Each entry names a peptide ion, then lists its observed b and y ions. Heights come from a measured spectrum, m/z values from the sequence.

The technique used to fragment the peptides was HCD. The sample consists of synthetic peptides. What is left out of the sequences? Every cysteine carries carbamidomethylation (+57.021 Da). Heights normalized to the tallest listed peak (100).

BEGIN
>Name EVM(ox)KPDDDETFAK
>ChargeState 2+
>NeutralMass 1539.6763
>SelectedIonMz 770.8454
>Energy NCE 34
147.113 [21.1] <y1>; 218.150 [23.8] <y2>; 229.118 [17.4] <b2>; 365.218 [17.2] <y3>; 376.154 [6.4] <b3>; 466.266 [15.6] <y4>
519.225 [6.9] <y9(2+)>; 583.272 [7.0] <y10(2+)>; 595.309 [11.4] <y5>; 656.790 [1.9] <y11(2+)>; 710.336 [8.9] <y6>; 825.362 [9.6] <y7>
940.389 [8.7] <y8>; 946.382 [1.7] <b8>; 1037.442 [100.0] <y9>; 1075.425 [1.3] <b9>; 1165.537 [14.5] <y10>; 1176.473 [1.3] <b10>
1312.573 [1.1] <y11>
END

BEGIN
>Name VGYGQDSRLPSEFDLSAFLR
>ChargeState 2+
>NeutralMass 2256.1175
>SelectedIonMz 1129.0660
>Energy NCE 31
175.119 [31.3] <y1>; 288.203 [4.7] <y2>; 506.309 [3.8] <y4>; 706.425 [74.8] <y6>; 776.357 [3.7] <b14(2+)>; 819.436 [100.0] <y14(2+)>
863.401 [12.2] <b8>; 968.520 [8.7] <y8>; 976.485 [8.7] <b9>; 1097.563 [10.7] <y9>; 1281.647 [30.2] <y11>; 1289.612 [9.9] <b12>
1394.731 [10.4] <y12>; 1551.707 [33.9] <b14>
END

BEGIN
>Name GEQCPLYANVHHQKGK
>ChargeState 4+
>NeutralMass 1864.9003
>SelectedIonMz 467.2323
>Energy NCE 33
147.113 [20.2] <y1>; 187.071 [18.2] <b2>; 204.134 [13.4] <y2>; 299.177 [3.0] <y5(2+)>; 315.130 [8.0] <b3>; 332.229 [3.7] <y3>
367.706 [8.3] <y6(2+)>; 394.544 [3.3] <y10(3+)>; 417.241 [3.2] <y7(2+)>; 460.288 [7.0] <y4>; 464.590 [15.0] <y12(3+)>; 474.262 [20.3] <y8(2+)>
475.161 [25.1] <b4>; 509.781 [60.9] <y9(2+)>; 517.933 [6.7] <y13(3+)>; 572.213 [17.1] <b5>; 591.312 [100.0] <y10(2+)>; 597.347 [13.2] <y5>
647.854 [12.4] <y11(2+)>; 685.297 [9.4] <b6>; 696.381 [21.2] <y12(2+)>; 734.406 [13.7] <y6>
END

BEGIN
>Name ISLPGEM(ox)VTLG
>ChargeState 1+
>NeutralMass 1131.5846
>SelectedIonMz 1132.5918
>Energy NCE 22
411.260 [0.3] <b4>; 536.275 [4.4] <y5>; 597.324 [2.4] <b6>; 665.317 [0.7] <y6>; 722.339 [0.2] <y7>; 744.360 [16.9] <b7>
819.392 [100.0] <y8>; 843.428 [24.8] <b8>; 932.476 [20.8] <y9>; 944.476 [19.3] <b9>; 1019.508 [1.5] <y10>; 1057.560 [33.2] <b10>
END

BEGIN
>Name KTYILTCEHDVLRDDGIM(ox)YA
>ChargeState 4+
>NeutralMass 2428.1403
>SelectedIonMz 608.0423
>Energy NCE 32
230.150 [15.1] <b2>; 253.118 [97.9] <y2>; 393.213 [4.0] <b3>; 400.154 [3.9] <y3>; 506.297 [11.9] <b4>; 573.784 [5.7] <b9(2+)>
584.787 [3.7] <y10(2+)>; 619.381 [7.6] <b5>; 620.637 [8.7] <b15(3+)>; 631.298 [9.0] <b10(2+)>; 639.644 [100.0] <b16(3+)>; 677.339 [85.0] <b17(3+)>
680.832 [3.2] <b11(2+)>; 726.350 [64.3] <b18(3+)>; 737.374 [2.5] <b12(2+)>; 872.938 [3.6] <b14(2+)>; 930.451 [9.8] <b15(2+)>; 958.962 [56.5] <b16(2+)>
1009.502 [3.4] <b8>; 1015.504 [30.9] <b17(2+)>; 1089.022 [10.1] <b18(2+)>
END

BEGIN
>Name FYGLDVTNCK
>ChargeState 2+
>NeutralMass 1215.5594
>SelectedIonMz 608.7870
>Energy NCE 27
147.113 [7.8] <y1>; 307.143 [4.9] <y2>; 311.139 [29.2] <b2>; 368.160 [24.0] <b3>; 421.186 [4.8] <y3>; 481.245 [2.8] <b4>
522.234 [13.7] <y4>; 535.253 [7.9] <y9(2+)>; 596.271 [3.1] <b5>; 621.302 [12.0] <y5>; 736.329 [37.8] <y6>; 849.413 [9.5] <y7>
906.435 [100.0] <y8>; 1069.498 [11.2] <y9>
END

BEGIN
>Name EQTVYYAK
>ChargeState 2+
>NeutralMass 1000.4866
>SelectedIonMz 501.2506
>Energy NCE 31
147.113 [30.6] <y1>; 218.150 [55.6] <y2>; 258.108 [10.9] <b2>; 322.176 [1.0] <y5(2+)>; 381.213 [57.7] <y3>; 544.277 [100.0] <y4>
643.345 [24.3] <y5>; 744.393 [49.4] <y6>
END

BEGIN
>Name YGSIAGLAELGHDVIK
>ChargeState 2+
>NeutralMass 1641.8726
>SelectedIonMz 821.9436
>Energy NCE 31
147.113 [18.8] <y1>; 221.092 [33.9] <b2>; 260.197 [13.7] <y2>; 308.124 [84.3] <b3>; 359.265 [7.1] <y3>; 421.208 [8.6] <b4>
474.292 [13.3] <y4>; 491.272 [3.6] <y9(2+)>; 492.245 [5.1] <b5>; 547.814 [1.4] <y10(2+)>; 549.267 [4.4] <b6>; 576.325 [8.2] <y11(2+)>
611.351 [16.5] <y5>; 611.843 [15.3] <y12(2+)>; 642.815 [2.4] <b13(2+)>; 662.351 [2.8] <b7>; 668.373 [44.6] <y6>; 668.385 [44.6] <y13(2+)>
692.349 [1.2] <b14(2+)>; 711.901 [6.6] <y14(2+)>; 733.388 [2.6] <b8>; 740.412 [4.5] <y15(2+)>; 781.457 [32.9] <y7>; 862.430 [2.7] <b9>
910.499 [30.7] <y8>; 975.515 [1.3] <b10>; 981.536 [78.0] <y9>; 1094.620 [21.7] <y10>; 1151.642 [88.0] <y11>; 1169.595 [2.0] <b12>
1222.679 [100.0] <y12>; 1284.622 [5.5] <b13>; 1335.763 [3.8] <y13>; 1383.690 [6.0] <b14>; 1422.795 [1.4] <y14>; 1479.817 [1.4] <y15>
1496.774 [3.3] <b15>
END

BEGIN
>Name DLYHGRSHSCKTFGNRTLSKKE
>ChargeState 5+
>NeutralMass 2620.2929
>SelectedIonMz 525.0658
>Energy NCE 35
148.060 [100.0] <y1>; 202.127 [15.3] <y5(3+)>; 229.118 [17.2] <b2>; 276.155 [28.7] <y2>; 371.685 [1.1] <b6(2+)>; 392.182 [1.3] <b3>
393.888 [1.6] <y10(3+)>; 404.250 [1.5] <y3>; 415.201 [1.9] <b7(2+)>; 427.570 [3.5] <y11(3+)>; 447.875 [3.6] <b11(3+)>; 481.558 [4.0] <b12(3+)>
483.731 [3.8] <b8(2+)>; 488.283 [6.7] <y8(2+)>; 491.282 [4.5] <y4>; 516.793 [28.2] <y9(2+)>; 523.612 [2.2] <y13(3+)>; 527.247 [2.8] <b9(2+)>
552.623 [6.1] <y14(3+)>; 590.328 [27.2] <y10(2+)>; 627.320 [7.4] <y16(3+)>; 640.852 [14.1] <y11(2+)>; 671.309 [9.1] <b11(2+)>; 698.360 [12.3] <y18(3+)>
704.899 [3.6] <y12(2+)>; 744.047 [3.1] <y19(3+)>
END

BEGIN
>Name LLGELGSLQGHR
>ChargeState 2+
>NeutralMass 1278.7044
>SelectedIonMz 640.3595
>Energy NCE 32
175.119 [12.5] <y1>; 227.175 [35.6] <b2>; 284.197 [18.0] <b3>; 312.178 [3.9] <y2>; 349.191 [1.0] <y6(2+)>; 369.199 [17.8] <y3>
377.701 [5.5] <y7(2+)>; 413.239 [23.1] <b4>; 434.243 [13.8] <y8(2+)>; 497.258 [16.9] <y4>; 498.765 [3.5] <y9(2+)>; 526.324 [2.2] <b5>
527.275 [26.4] <y10(2+)>; 583.345 [0.6] <b6>; 583.817 [16.6] <y11(2+)>; 610.342 [13.1] <y5>; 670.377 [1.1] <b7>; 697.374 [20.3] <y6>
754.395 [100.0] <y7>; 867.480 [53.3] <y8>; 911.520 [0.5] <b9>; 996.522 [8.6] <y9>; 1053.544 [86.4] <y10>; 1105.600 [0.8] <b11>
1166.628 [5.0] <y11>
END

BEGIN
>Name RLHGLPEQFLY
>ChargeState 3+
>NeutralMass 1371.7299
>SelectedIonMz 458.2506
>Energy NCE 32
182.081 [41.1] <y1>; 204.129 [0.5] <b3(2+)>; 232.640 [1.0] <b4(2+)>; 270.192 [2.8] <b2>; 289.182 [10.5] <b5(2+)>; 295.165 [6.4] <y2>
337.708 [4.7] <b6(2+)>; 402.230 [32.6] <b7(2+)>; 407.251 [7.6] <b3>; 464.273 [9.0] <b4>; 466.259 [58.5] <b8(2+)>; 539.793 [8.4] <b9(2+)>
577.357 [100.0] <b5>; 803.452 [39.1] <b7>; 931.511 [31.3] <b8>; 1078.579 [3.5] <b9>
END

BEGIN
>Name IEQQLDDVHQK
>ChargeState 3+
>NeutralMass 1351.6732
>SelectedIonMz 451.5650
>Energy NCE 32
147.113 [96.9] <y1>; 243.134 [65.1] <b2>; 256.153 [14.1] <y4(2+)>; 275.171 [25.7] <y2>; 371.193 [40.1] <b3>; 412.230 [74.7] <y3>
427.722 [17.9] <y7(2+)>; 499.251 [39.6] <b4>; 511.299 [52.0] <y4>; 620.302 [35.3] <y10(2+)>; 626.326 [71.9] <y5>; 741.353 [100.0] <y6>
854.437 [68.2] <y7>; 982.495 [29.5] <y8>
END

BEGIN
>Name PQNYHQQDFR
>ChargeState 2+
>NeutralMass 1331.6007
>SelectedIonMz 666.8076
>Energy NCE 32
175.119 [11.2] <y1>; 226.119 [34.5] <b2>; 322.187 [100.0] <y2>; 340.162 [13.7] <b3>; 693.331 [22.5] <y5>; 830.390 [30.7] <y6>
993.454 [24.4] <y7>; 1011.428 [32.5] <b8>; 1107.497 [46.7] <y8>
END

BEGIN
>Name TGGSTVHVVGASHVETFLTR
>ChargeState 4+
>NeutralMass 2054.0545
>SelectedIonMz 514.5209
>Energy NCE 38
159.076 [24.2] <b2>; 175.119 [23.8] <y1>; 216.098 [5.4] <b3>; 276.167 [6.3] <y2>; 320.656 [2.0] <b7(2+)>; 389.251 [6.4] <y3>
501.772 [16.0] <y8(2+)>; 503.246 [1.6] <b6>; 518.279 [7.9] <y14(3+)>; 536.319 [11.1] <y4>; 545.288 [12.5] <y9(2+)>; 551.302 [12.2] <y15(3+)>
556.278 [1.9] <b17(3+)>; 580.807 [2.6] <y10(2+)>; 609.317 [14.7] <y11(2+)>; 637.367 [40.4] <y5>; 640.305 [2.2] <b7>; 658.852 [16.1] <y12(2+)>
708.386 [11.6] <y13(2+)>; 766.409 [100.0] <y6>; 776.915 [5.5] <y14(2+)>; 838.442 [1.5] <b9>; 865.478 [73.8] <y7>; 895.463 [4.5] <b10>
1002.537 [11.2] <y8>; 1089.569 [6.5] <y9>; 1160.606 [3.7] <y10>; 1217.627 [14.8] <y11>; 1316.696 [11.9] <y12>; 1415.764 [1.9] <y13>
END